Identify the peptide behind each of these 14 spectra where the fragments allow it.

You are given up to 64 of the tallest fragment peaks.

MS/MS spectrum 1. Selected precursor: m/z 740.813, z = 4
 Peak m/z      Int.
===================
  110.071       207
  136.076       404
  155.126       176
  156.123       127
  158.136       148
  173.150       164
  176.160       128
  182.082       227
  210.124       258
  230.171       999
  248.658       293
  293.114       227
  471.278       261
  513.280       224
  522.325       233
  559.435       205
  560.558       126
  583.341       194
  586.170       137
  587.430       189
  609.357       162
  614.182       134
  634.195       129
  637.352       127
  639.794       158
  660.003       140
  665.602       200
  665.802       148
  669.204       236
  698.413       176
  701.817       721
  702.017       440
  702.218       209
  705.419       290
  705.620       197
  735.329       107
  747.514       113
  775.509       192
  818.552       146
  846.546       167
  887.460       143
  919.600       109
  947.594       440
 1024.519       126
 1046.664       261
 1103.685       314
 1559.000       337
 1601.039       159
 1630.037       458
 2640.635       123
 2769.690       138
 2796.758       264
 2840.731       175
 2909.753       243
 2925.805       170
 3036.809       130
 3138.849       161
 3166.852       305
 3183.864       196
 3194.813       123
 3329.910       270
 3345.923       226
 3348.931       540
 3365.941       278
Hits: {"[TMT6plex]-ATS[Phospho]PS[Phospho]SSVSGDFDDGHHSVSTPGPSR": "outside chance, 20%", "[TMT6plex]-ATS[Phospho]PSSS[Phospho]VSGDFDDGHHSVSTPGPSR": "outside chance, 10%", "[TMT6plex]-ATS[Phospho]PSS[Phospho]SVSGDFDDGHHSVSTPGPSR": "outside chance, 10%", "[TMT6plex]-ATS[Phospho]PSSSVS[Phospho]GDFDDGHHSVSTPGPSR": "outside chance, 10%"}
The fragments leave the site open.
Peak annotations (best match): H immonium 110.071, intact tag 230.171, b3-H3PO4 471.278, y5 513.280, b5-H3PO4 735.329, y9 887.460, y10 1024.519

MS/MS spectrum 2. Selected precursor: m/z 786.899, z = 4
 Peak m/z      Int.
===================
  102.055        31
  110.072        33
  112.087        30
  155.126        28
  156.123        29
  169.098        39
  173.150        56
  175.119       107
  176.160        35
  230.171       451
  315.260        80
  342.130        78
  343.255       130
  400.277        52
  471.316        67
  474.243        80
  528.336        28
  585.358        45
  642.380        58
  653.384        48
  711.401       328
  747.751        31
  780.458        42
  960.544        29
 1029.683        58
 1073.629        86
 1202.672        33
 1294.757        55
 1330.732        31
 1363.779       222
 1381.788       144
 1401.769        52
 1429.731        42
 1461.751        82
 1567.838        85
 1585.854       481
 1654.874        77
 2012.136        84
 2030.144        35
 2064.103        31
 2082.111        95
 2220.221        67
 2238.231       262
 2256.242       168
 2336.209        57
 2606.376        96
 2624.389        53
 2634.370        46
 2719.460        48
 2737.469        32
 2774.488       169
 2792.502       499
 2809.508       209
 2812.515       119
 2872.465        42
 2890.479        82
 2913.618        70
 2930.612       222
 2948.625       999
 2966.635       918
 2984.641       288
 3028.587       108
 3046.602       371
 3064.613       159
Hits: {"[TMT6plex]-LGAGGGS[Phospho]PEK[TMT6plex]S[Phospho]PSAQELK[TMT6plex]EQGNR": "probable, 95%"}
Explained intensity: 34%; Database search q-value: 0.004; Source protein: E3 ubiquitin-protein ligase CHIP (STUB1, Q9UNE7)
Peak annotations: E immonium 102.055, R-NH3 immonium 112.087, y1 175.119, intact tag 230.171, a1 315.260, b1 343.255, b2 400.277, b3 471.316, y4 474.243, b4 528.336, b5 585.358, b6 642.380, b7-H3PO4 711.401, y6 960.544, y7 1073.629, y8 1202.672, b10-H3PO4 1294.757, y9 1330.732, y10 1401.769, b11-H3PO4 1461.751, y12-H2O 1567.838, y12 1585.854, y13-H3PO4 1654.874, y14-H3PO4 2012.136, y16-H3PO4 2238.231, y16 2336.209, b22-H3PO4 2872.465

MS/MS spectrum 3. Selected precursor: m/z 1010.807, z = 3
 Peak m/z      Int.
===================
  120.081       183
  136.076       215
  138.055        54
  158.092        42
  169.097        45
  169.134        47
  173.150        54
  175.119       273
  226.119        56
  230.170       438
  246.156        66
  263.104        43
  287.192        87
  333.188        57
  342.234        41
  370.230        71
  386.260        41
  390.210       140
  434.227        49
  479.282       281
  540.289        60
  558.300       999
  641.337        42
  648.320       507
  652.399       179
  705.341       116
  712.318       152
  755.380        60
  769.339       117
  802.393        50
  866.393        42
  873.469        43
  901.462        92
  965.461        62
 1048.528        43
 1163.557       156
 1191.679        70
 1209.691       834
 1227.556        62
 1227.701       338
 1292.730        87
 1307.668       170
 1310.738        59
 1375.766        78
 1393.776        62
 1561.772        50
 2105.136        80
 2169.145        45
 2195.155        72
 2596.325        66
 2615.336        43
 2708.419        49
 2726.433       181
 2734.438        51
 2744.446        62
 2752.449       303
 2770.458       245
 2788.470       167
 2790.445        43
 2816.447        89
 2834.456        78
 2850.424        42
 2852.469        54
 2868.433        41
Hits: {"[TMT6plex]-GM[Oxidation]YDGPVFDLTT[Phospho]TPK[TMT6plex]GGT[Phospho]PAGSAR": "uncertain, 60%", "[TMT6plex]-GM[Oxidation]YDGPVFDLTTT[Phospho]PK[TMT6plex]GGT[Phospho]PAGSAR": "outside chance, 25%", "[TMT6plex]-GM[Oxidation]YDGPVFDLT[Phospho]TTPK[TMT6plex]GGT[Phospho]PAGSAR": "outside chance, 10%"}
The fragments leave the site open.
Source protein: Dihydropyrimidinase-related protein 3 (DPYSL3, Q14195)
Peak annotations (best match): F immonium 120.081, Y immonium 136.076, y1-NH3 158.092, PA internal 169.097, y1 175.119, PAG internal 226.119, intact tag 230.170, y2 246.156, FD internal 263.104, b1 287.192, y3 333.188, b2-CH4SO 370.230, y4 390.210, b2 434.227, y6-H2O 540.289, y6 558.300, y7-H3PO4 641.337, b4-CH4SO 648.320, b5-CH4SO 705.341, b4 712.318, y9-H3PO4 755.380, b5 769.339, b6-CH4SO 802.393, b6 866.393, b7-CH4SO 901.462, b7 965.461, b8-CH4SO 1048.528, b9-CH4SO 1163.557, y11-H3PO4 1209.691, b9 1227.556, y11 1307.668, y12-H3PO4 1310.738

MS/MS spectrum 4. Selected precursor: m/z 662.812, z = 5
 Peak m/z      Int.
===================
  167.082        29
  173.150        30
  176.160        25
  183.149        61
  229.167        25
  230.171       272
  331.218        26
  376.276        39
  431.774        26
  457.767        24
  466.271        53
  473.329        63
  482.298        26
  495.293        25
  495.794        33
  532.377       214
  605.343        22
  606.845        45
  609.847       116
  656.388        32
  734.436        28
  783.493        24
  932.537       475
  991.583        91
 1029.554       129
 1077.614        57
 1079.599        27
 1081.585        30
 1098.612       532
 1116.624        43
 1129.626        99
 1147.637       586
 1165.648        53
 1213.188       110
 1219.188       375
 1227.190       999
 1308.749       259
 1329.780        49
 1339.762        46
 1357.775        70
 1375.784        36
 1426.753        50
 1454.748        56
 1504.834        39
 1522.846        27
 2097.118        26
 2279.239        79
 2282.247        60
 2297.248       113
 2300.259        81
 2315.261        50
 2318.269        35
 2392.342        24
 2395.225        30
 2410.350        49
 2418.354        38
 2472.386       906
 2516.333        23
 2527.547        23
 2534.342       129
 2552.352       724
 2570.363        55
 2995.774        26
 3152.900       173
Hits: {"[TMT6plex]-NSSNK[TMT6plex]PAVTTK[TMT6plex]SPAVK[TMT6plex]PAAAPK[TMT6plex]": "uncertain, 60%"}
Peak annotations: intact tag 230.171, y1 376.276, y2 473.329, b5^2 495.293, y6 783.493, b13-H2O^2 991.583, b9 1357.775, b16 2527.547

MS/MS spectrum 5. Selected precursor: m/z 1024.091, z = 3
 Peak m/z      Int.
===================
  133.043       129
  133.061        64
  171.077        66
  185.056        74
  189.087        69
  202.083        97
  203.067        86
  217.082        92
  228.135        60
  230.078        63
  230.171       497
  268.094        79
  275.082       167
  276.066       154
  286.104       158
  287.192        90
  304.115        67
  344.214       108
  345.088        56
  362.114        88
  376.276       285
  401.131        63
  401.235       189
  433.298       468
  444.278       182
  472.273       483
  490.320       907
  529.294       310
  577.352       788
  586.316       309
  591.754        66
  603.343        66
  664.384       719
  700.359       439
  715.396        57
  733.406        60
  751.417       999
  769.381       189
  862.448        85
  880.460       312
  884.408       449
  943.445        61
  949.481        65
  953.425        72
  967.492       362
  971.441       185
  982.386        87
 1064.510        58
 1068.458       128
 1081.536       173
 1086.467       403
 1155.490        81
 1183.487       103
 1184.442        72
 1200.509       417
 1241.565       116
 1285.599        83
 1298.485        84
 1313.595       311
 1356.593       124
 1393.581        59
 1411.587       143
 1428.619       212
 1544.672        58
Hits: {"[TMT6plex]-GGGAGGNS[Phospho]DSDNLDSTDC[Carbamidomethyl]NSESSSGGK[TMT6plex]": "secure, 98%"}
Explained intensity: 91%; Source protein: Ankyrin repeat and KH domain-containing protein 1 (ANKHD1, Q8IWZ3)
Peak annotations: C(cam) immonium 133.043, ST-H2O internal 171.077, DS-H2O internal 185.056, ST internal 189.087, NS internal 202.083, DS internal 203.067, TD internal 217.082, NL internal 228.135, DN internal 230.078, intact tag 230.171, C[Carbamidomethyl]N internal 275.082, DC[Carbamidomethyl] internal 276.066, DST-H2O internal 286.104, b1 287.192, DST internal 304.115, b2 344.214, C[Carbamidomethyl]NS internal 362.114, y1 376.276, b3 401.235, y2 433.298, a4 444.278, b4 472.273, y3 490.320, b5 529.294, y4 577.352, b6 586.316, y5 664.384, b7 700.359, y6-H2O 733.406, y6 751.417, b8-H3PO4 769.381, y7-H2O 862.448, y7 880.460, b9-H3PO4 884.408, y8-H2O 949.481, y8 967.492, b10-H3PO4 971.441, b9 982.386, y9-NH3 1064.510, y9 1081.536, b11-H3PO4 1086.467, b11 1184.442, b12-H3PO4 1200.509, y10 1241.565, b12 1298.485, b13-H3PO4 1313.595, y11 1356.593, b14-H3PO4 1428.619, y13 1544.672

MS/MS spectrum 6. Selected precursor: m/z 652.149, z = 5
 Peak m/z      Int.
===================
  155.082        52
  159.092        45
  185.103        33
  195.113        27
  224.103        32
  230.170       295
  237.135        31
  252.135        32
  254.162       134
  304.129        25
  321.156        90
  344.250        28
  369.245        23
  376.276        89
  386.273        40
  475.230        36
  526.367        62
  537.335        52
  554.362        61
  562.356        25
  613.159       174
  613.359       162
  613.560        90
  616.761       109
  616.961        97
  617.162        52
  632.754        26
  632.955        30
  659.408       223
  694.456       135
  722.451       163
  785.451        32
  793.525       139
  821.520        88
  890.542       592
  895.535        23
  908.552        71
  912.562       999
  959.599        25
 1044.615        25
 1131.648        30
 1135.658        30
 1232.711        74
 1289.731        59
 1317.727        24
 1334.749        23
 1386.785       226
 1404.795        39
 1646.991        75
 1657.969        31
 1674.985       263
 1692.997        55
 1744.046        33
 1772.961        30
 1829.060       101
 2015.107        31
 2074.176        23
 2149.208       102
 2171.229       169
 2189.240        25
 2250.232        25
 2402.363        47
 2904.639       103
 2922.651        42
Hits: {"[TMT6plex]-RPAPAVS[Phospho]PGSWK[TMT6plex]PGPPGS[Phospho]PRPWK[TMT6plex]": "probable, 90%", "[TMT6plex]-RPAPAVSPGS[Phospho]WK[TMT6plex]PGPPGS[Phospho]PRPWK[TMT6plex]": "outside chance, 5%"}
The fragments leave the site open.
Explained intensity: 72%; Source protein: Chromosome alignment-maintaining phosphoprotein 1 (CHAMP1, Q96JM3)
Peak annotations (best match): PG internal 155.082, W immonium 159.092, PP internal 195.113, intact tag 230.170, PGP internal 252.135, PR internal 254.162, y1 376.276, b1 386.273, a3 526.367, b3-NH3 537.335, b3 554.362, y2 562.356, y3 659.408, a5 694.456, b5 722.451, PGSWK[TMT6plex] internal 785.451, a6 793.525, b6 821.520, b7-H3PO4 890.542, y5-NH3 895.535, y5 912.562, b9-H3PO4 1044.615, b10-H3PO4 1131.648, y8-H3PO4 1135.658, y9-H3PO4 1232.711, y10-H3PO4 1289.731, b11-H3PO4 1317.727, y11-H3PO4 1386.785, b12-H3PO4 1674.985, y12-H3PO4 1744.046, b12 1772.961, b14-H3PO4 1829.060, y15-H3PO4 2074.176, y16-H3PO4 2171.229

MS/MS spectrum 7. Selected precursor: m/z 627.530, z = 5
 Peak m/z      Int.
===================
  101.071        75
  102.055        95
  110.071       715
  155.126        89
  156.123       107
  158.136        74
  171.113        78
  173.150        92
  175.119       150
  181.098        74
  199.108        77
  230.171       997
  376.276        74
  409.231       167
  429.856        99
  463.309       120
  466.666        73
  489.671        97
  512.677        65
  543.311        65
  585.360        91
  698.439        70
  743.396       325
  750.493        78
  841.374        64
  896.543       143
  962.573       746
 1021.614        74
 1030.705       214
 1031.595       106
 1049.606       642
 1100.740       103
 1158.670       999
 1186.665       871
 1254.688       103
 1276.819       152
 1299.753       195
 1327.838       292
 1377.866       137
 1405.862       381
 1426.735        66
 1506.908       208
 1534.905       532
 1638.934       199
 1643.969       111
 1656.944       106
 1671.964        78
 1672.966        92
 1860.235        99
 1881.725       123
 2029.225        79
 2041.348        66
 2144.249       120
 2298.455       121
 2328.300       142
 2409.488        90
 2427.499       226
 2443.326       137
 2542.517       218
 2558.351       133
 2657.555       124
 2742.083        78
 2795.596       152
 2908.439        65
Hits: {"[TMT6plex]-K[TMT6plex]YPDSHLPTLGSK[TMT6plex]T[Phospho]PPAS[Phospho]PHR": "uncertain, 50%", "[TMT6plex]-K[TMT6plex]YPDSHLPTLGS[Phospho]K[TMT6plex]TPPAS[Phospho]PHR": "outside chance, 25%", "[TMT6plex]-K[TMT6plex]YPDSHLPT[Phospho]LGSK[TMT6plex]TPPAS[Phospho]PHR": "outside chance, 15%"}
The fragments leave the site open.
Source protein: Sickle tail protein homolog (KIAA1217, Q5T5P2)
Peak annotations (best match): H immonium 110.071, y1 175.119, intact tag 230.171, y3 409.231, y7-H3PO4 743.396, b2 750.493, y7 841.374, b4 962.573, a5 1021.614, b5-H2O 1031.595, b5 1049.606, a6 1158.670, b6 1186.665, b7 1299.753

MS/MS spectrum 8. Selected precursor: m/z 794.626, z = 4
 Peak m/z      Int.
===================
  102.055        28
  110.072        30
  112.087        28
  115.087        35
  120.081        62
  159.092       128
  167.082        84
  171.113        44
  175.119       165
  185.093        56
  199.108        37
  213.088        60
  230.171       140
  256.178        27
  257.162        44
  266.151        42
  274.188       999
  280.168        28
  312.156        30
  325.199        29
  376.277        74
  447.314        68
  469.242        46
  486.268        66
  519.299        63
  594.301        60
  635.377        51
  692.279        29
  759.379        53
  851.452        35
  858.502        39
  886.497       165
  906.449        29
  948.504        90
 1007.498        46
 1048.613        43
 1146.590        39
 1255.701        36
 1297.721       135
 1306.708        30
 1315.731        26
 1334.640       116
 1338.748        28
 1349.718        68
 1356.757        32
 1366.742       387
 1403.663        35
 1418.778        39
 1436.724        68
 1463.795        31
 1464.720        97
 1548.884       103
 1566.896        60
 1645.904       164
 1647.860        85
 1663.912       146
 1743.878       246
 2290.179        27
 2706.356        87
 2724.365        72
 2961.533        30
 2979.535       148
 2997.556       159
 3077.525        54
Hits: {"[TMT6plex]-TTSPGGRPSARS[Phospho]PLS[Phospho]PTETFSWPDVR": "probable, 95%"}
Explained intensity: 63%; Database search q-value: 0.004; Source protein: Pleckstrin homology domain-containing family G member 3 (PLEKHG3, A1L390)
Peak annotations: E immonium 102.055, R-NH3 immonium 112.087, F immonium 120.081, W immonium 159.092, SP-H2O internal 167.082, PT-CO internal 171.113, y1 175.119, SP internal 185.093, PT internal 199.108, PD internal 213.088, intact tag 230.171, y2-H2O 256.178, y2-NH3 257.162, y2 274.188, PDV internal 312.156, y4-NH3 469.242, y4 486.268, b3 519.299, y6 759.379, a7 858.502, b7 886.497, y7 906.449, y8 1007.498, b11 1297.721, y11 1334.640, b12-H3PO4 1366.742, y12-H3PO4 1403.663, a12 1436.724, b13-H3PO4 1463.795, b12 1464.720, b15-H3PO4 1743.878

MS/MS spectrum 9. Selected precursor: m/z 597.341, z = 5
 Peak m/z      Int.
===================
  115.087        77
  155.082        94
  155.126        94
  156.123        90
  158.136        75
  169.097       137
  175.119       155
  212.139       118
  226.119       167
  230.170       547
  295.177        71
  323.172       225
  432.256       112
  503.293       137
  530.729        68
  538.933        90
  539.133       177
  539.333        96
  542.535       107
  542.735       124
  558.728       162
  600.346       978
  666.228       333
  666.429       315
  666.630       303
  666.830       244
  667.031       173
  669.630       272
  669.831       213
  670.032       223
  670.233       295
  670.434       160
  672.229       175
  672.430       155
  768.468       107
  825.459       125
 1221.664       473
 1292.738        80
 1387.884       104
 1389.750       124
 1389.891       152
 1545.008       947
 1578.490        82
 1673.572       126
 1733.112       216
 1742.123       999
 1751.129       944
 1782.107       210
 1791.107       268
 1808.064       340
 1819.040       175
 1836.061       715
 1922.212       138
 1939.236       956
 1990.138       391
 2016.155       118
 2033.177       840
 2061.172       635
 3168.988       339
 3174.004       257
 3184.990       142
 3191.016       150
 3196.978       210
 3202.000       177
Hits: {"[TMT6plex]-RRPEPAGGGNVSAK[TMT6plex]PGAPPQPAVSAR": "probable, 90%"}
Explained intensity: 36%; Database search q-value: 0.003; Source protein: Uncharacterized protein C1orf122 (C1orf122, Q6ZSJ8)
Peak annotations: y1 175.119, PAG internal 226.119, intact tag 230.170, PPQ internal 323.172, y4 432.256, y5 503.293, y6 600.346, b4 768.468, y8 825.459, b10 1221.664, b12-H2O 1389.750, a14 1808.064, b14-NH3 1819.040, b14 1836.061, b16 1990.138, a17 2033.177, b17 2061.172

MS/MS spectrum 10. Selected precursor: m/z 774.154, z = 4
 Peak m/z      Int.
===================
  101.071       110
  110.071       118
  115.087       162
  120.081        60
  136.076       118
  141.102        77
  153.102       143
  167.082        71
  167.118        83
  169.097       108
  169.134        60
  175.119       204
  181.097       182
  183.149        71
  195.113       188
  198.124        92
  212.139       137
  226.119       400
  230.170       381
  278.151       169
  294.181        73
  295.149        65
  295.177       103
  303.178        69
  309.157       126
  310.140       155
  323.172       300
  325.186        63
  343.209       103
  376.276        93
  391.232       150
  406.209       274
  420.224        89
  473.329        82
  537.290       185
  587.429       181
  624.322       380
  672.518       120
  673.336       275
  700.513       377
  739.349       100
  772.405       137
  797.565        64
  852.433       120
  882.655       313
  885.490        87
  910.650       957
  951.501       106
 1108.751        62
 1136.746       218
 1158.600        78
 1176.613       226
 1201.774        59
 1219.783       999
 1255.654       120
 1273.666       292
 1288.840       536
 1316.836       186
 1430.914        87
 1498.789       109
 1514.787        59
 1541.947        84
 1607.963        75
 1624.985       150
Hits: {"[TMT6plex]-K[TMT6plex]IPIPET[Phospho]PPQT[Phospho]PPQVLDSPHQR": "secure, 99%"}
Explained intensity: 63%; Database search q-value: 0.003; Source protein: Connector enhancer of kinase suppressor of ras 1 (CNKSR1, Q969H4)
Peak annotations: Q immonium 101.071, H immonium 110.071, PP-CO internal 167.118, y1 175.119, PP internal 195.113, PQ-CO internal 198.124, PQ internal 226.119, intact tag 230.170, y2 303.178, PPQ internal 323.172, PQV internal 325.186, y4 537.290, b1 587.429, y5 624.322, a2 672.518, b2 700.513, y6 739.349, b3 797.565, y7 852.433, a4 882.655, b4 910.650, y8 951.501, a6 1108.751, b6 1136.746, y10-H2O 1158.600, y10 1176.613, b7-H3PO4 1219.783, y11-H2O 1255.654, y11 1273.666, b8-H3PO4 1316.836, b10-H3PO4 1541.947

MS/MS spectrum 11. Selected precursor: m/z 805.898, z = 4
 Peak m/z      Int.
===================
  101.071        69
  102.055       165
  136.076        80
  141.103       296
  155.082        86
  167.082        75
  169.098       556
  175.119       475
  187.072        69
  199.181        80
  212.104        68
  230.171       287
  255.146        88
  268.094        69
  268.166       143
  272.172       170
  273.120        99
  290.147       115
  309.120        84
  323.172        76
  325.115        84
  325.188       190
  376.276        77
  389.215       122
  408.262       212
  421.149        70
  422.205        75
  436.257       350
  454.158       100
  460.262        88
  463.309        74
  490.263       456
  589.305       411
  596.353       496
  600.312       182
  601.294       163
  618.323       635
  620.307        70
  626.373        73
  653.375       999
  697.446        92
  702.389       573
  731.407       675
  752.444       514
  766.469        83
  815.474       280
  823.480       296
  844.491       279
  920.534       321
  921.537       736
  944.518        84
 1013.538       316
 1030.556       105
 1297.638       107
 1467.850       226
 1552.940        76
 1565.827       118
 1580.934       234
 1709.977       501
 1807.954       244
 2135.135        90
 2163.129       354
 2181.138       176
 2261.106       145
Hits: {"[TMT6plex]-TEELIES[Phospho]PK[TMT6plex]LESS[Phospho]EGEIIQTVDR": "uncertain, 60%", "[TMT6plex]-TEELIES[Phospho]PK[TMT6plex]LES[Phospho]SEGEIIQTVDR": "uncertain, 40%"}
The fragments leave the site open.
Source protein: Protein SCAF11 (SCAF11, Q99590)
Peak annotations (best match): Q immonium 101.071, E immonium 102.055, y1 175.119, EG internal 187.072, intact tag 230.171, y2-NH3 273.120, y2 290.147, y3 389.215, b2 460.262, y4 490.263, b3 589.305, y5-H2O 600.312, y5-NH3 601.294, y5 618.323, PK[TMT6plex]LE internal 697.446, b4 702.389, y6 731.407, b5 815.474, y7 844.491, b6 944.518, b7-H3PO4 1013.538, y9 1030.556, b9-H3PO4 1467.850, b9 1565.827, b10-H3PO4 1580.934, b11-H3PO4 1709.977, b11 1807.954

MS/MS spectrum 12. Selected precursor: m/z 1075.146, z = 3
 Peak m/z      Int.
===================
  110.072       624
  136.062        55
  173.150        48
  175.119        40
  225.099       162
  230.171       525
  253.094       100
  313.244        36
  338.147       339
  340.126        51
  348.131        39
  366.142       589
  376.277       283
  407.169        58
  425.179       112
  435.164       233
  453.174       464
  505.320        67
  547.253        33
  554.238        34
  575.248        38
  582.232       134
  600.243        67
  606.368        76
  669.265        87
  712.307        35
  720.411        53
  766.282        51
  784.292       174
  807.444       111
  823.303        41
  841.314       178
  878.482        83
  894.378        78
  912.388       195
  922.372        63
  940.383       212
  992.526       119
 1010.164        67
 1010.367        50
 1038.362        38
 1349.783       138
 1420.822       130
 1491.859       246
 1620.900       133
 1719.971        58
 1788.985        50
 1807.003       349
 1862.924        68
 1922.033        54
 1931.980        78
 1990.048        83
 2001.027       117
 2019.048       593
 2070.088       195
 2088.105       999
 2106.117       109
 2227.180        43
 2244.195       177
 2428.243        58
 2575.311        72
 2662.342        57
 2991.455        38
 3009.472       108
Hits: {"[Acetyl]-ADHSFS[Phospho]DGVPS[Phospho]DSVEAAK[TMT6plex]NASNTEK[TMT6plex]": "probable, 90%", "[Acetyl]-ADHSFS[Phospho]DGVPSDS[Phospho]VEAAK[TMT6plex]NASNTEK[TMT6plex]": "outside chance, 10%"}
The fragments leave the site open.
Explained intensity: 75%; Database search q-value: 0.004; Source protein: Nucleosome assembly protein 1-like 4 (NAP1L4, Q99733)
Peak annotations (best match): H immonium 110.072, HS internal 225.099, intact tag 230.171, DH internal 253.094, a3 338.147, DHS internal 340.126, b3-H2O 348.131, b3 366.142, y1 376.277, a4 425.179, b4-H2O 435.164, b4 453.174, y2 505.320, b5-H2O 582.232, b5 600.243, y3 606.368, b6-H3PO4 669.265, y4 720.411, b7-H3PO4 784.292, y5 807.444, b8-H3PO4 841.314, y6 878.482, b9-H3PO4 940.383, y7 992.526, a9 1010.367, b9 1038.362, y8 1349.783, y9 1420.822, y10 1491.859, y11 1620.900, y12 1719.971, y13-H2O 1788.985, y13 1807.003, y14 1922.033, y16-H3PO4 2088.105, y18-H3PO4 2244.195

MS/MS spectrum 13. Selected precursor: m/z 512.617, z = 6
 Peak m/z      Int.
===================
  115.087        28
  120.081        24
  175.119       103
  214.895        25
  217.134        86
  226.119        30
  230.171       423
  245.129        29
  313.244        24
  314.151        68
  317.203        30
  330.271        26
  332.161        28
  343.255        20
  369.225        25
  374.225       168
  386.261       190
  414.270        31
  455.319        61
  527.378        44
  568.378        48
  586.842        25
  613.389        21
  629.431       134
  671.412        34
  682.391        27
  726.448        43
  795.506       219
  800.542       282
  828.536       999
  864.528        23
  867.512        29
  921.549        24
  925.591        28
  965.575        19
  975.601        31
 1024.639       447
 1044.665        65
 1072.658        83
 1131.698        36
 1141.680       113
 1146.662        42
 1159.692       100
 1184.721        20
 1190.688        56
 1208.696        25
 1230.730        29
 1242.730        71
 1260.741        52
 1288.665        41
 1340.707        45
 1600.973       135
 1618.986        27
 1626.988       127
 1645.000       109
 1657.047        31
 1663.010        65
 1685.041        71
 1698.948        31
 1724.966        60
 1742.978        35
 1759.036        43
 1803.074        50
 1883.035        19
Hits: {"[TMT6plex]-SGPK[TMT6plex]PFSAPK[TMT6plex]PQTS[Phospho]PS[Phospho]PK[TMT6plex]R": "probable, 85%", "[TMT6plex]-SGPK[TMT6plex]PFSAPK[TMT6plex]PQT[Phospho]SPS[Phospho]PK[TMT6plex]R": "outside chance, 10%"}
The fragments leave the site open.
Explained intensity: 61%; Source protein: Adenylyl cyclase-associated protein 1 (CAP1, Q01518)
Peak annotations (best match): F immonium 120.081, y1 175.119, PF-CO internal 217.134, PQ internal 226.119, intact tag 230.171, PF internal 245.129, PFS-H2O internal 314.151, b1 317.203, PFS internal 332.161, b2 374.225, PK[TMT6plex] internal 455.319, SAPK[TMT6plex] internal 613.389, y3 629.431, y5-H3PO4 795.506, a4 800.542, b4 828.536, b5 925.591, a6 1044.665, b6 1072.658, a7 1131.698, b7-H2O 1141.680, b7 1159.692, b8 1230.730, y9-H3PO4 1288.665, a10 1657.047, b10 1685.041, y11-H3PO4 1742.978

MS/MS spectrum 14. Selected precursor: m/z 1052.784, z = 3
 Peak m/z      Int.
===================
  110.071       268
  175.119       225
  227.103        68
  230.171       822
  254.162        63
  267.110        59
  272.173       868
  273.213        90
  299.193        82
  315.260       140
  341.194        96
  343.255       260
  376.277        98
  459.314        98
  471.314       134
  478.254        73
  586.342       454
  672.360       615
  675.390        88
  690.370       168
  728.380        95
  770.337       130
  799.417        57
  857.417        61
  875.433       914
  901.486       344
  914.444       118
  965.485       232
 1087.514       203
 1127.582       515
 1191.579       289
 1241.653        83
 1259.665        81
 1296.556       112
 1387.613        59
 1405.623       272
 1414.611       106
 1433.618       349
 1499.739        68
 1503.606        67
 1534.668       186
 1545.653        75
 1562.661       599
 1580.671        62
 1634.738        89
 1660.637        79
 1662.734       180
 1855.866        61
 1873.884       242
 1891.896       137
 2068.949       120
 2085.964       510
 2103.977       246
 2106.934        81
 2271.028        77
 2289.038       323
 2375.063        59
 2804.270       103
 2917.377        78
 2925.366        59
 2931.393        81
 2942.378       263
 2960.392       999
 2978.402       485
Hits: {"[TMT6plex]-LQDSSDPDTGSEEEGSSRLS[Phospho]PPHS[Phospho]PR": "favoured, 65%", "[TMT6plex]-LQDSSDPDTGS[Phospho]EEEGSSRLSPPHS[Phospho]PR": "outside chance, 10%", "[TMT6plex]-LQDSSDPDT[Phospho]GSEEEGSSRLSPPHS[Phospho]PR": "outside chance, 10%"}
The fragments leave the site open.
Source protein: Rho guanine nucleotide exchange factor 2 (ARHGEF2, Q92974)
Peak annotations (best match): H immonium 110.071, y1 175.119, intact tag 230.171, y2-H2O 254.162, y2 272.173, a1 315.260, y3-H3PO4 341.194, b1 343.255, b2 471.314, y4-H3PO4 478.254, b3 586.342, y6-H3PO4 672.360, y6 770.337, b6-H2O 857.417, b6 875.433, b8 1087.514, b18 2106.934, b20-H3PO4 2289.038

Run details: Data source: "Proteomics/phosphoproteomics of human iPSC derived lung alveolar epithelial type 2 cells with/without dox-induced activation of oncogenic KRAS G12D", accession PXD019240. Organism: Homo sapiens. Enzyme: trypsin. Spectra from Q Exactive HF-X. These are deconvoluted peaks, so an ion of higher charge, the precursor included, can appear at its 1+ m/z.